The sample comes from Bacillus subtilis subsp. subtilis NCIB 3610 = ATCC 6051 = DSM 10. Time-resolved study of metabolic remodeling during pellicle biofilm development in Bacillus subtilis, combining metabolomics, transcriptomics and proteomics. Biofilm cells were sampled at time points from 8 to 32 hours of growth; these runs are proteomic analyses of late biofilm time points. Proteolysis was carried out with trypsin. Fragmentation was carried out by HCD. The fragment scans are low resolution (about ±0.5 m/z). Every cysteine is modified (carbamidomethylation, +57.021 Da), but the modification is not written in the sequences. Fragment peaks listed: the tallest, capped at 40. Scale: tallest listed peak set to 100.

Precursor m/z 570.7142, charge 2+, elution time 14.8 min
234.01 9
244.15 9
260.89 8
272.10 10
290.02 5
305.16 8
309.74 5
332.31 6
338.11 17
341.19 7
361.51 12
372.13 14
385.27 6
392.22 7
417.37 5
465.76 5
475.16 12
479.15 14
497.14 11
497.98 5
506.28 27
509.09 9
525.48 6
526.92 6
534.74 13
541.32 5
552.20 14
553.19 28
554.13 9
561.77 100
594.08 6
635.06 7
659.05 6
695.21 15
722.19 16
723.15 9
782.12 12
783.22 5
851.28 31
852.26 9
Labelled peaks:
338.11	y2
475.16	y3
635.06	y4
722.19	y5
361.51	y5^2
851.28	y6
290.02	b2
497.14	y7-H2O^2
272.10	b2-H2O
506.28	y7^2 or b4
561.77	p-H2O^2
723.15	y5+i
852.26	y6+i
Proposed peptide: ECESCHYR
Estimated probability: 0.99
PTMs: only the fixed ones
Calculated mass: 1139.4124 Da
Error: +1.2 ppm
Bonds covered: 5 of 7
Organism: Bacillus subtilis
Precursor neutral mass: 1139.414 Da
Residues whose order the peaks leave open: E1-C2, Y7-R8